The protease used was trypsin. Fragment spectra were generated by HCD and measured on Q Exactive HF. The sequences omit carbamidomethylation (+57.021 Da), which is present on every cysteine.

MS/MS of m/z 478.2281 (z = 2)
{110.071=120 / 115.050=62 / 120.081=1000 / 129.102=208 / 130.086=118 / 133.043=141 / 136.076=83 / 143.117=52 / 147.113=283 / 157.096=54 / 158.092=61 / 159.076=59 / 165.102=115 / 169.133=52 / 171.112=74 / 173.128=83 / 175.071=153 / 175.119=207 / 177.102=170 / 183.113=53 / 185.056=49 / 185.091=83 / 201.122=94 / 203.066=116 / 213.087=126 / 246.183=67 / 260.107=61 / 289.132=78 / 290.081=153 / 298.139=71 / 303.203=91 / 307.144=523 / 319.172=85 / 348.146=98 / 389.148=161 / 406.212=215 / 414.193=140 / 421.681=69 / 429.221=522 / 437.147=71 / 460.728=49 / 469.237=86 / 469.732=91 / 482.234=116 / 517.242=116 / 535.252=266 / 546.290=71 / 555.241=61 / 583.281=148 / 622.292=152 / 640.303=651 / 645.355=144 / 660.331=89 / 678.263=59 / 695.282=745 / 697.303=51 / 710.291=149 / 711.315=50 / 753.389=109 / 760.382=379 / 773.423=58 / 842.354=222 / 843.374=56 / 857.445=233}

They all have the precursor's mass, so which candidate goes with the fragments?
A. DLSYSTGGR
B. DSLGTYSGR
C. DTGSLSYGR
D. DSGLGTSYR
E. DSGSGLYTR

B
b and y ions with a match: 2 for A, 7 for B, 2 for C, 4 for D and 3 for E.

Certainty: near certain, 99%
Fragment assignments: 136.076 immonium Y; 158.092 y1-NH3; 175.071 a2; 175.119 y1; 185.056 b2-H2O; 203.066 b2; 298.139 b3-H2O; 319.172 y3; 482.234 y4; 583.281 y5; 622.292 y6-H2O; 640.303 y6; 753.389 y7
Probably mixed in: VPDVQDGVK, 2+, precursor 478.76. Ions: 147.113 y1; 303.203 y3; 546.290 y5; 645.355 y6; 760.382 y7